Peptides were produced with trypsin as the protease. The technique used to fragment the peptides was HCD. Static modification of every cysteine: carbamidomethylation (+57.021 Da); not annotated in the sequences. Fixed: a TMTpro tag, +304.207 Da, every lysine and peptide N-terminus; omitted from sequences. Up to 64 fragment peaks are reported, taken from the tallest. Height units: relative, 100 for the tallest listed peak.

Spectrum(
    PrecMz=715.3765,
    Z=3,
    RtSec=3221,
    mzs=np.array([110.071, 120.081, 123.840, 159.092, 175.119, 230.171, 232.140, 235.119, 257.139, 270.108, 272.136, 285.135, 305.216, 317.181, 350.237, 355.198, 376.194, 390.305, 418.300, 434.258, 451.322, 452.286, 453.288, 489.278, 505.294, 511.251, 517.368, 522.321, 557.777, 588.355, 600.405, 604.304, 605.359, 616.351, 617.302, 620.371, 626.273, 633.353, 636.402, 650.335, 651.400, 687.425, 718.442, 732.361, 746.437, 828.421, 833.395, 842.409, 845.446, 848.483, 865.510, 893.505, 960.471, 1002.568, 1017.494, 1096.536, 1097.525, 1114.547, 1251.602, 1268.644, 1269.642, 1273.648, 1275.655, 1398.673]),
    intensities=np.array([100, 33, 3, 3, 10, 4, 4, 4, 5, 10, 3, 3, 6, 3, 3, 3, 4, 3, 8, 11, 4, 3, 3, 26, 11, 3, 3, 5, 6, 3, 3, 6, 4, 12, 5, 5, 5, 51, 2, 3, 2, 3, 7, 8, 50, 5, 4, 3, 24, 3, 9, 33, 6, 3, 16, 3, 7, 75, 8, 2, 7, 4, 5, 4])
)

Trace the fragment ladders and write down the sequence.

Precursor at m/z 715.3765 and 3+, hence neutral mass 2143.108 Da.

Beginning at water plus a proton (19.018), read the y ions from the C-terminus:
y1 175.119: +156.101 = R
y3 376.194: +201.075 = a gap (could be N + S, in either order)
y4 489.278: +113.084 = L/I
y5 604.304: +115.026 = D
y6 732.361: +128.057 = Q
y7 845.446: +113.085 = L/I
y8 960.471: +115.025 = D
y9 1017.494: +57.023 = G
y10 1114.547: +97.053 = P
y11 1251.602: +137.055 = H
y12 1398.673: +147.071 = F
End of the y ladder to MH+: 745.44 = an unresolved gap

Take a proton (1.007) as the start and read the b series from the N-terminus:
b1 434.258: +433.251 = E with the terminal +304.21
b2 505.294: +71.036 = A
b3 633.353: +128.059 = Q
b4 746.437: +113.084 = L/I
b5 893.505: +147.068 = F

What the steps support is EAQLFHPGDLQDL[201.075]R; they leave the rest open. L is written for L/I.

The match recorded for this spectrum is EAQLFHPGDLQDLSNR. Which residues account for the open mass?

SN accounts for the 201.075 gap (calc. 201.075).
Total: 2143.098 Da calculated, 2143.108 Da from the precursor.

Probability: 0.99
Identified fragments: 175.119 y1 | 376.194 y3 | 489.278 y4 | 604.304 y5 | 732.361 y6 | 845.446 y7 | 960.471 y8 | 1017.494 y9 | 1114.547 y10 | 557.777 y10(2+) | 1251.602 y11 | 1398.673 y12 | 434.258 b1 | 505.294 b2 | 633.353 b3 | 746.437 b4 | 893.505 b5 | 650.335 b9(2+) | 828.421 b12(2+) | 272.136 y2-NH3 | 1096.536 y10-H2O | 1097.525 y10-NH3 | 617.302 y11-H2O(2+) | 605.359 a3 | 718.442 a4 | 865.510 a5 | 235.119 int(HP) | 257.139 int(FH-CO) | 270.108 int(PGD) | 285.135 int(FH) | 511.251 int(PGDLQ) | 626.273 int(PGDLQD) | 110.071 immonium H | 120.081 immonium F | 305.216 cleaved tag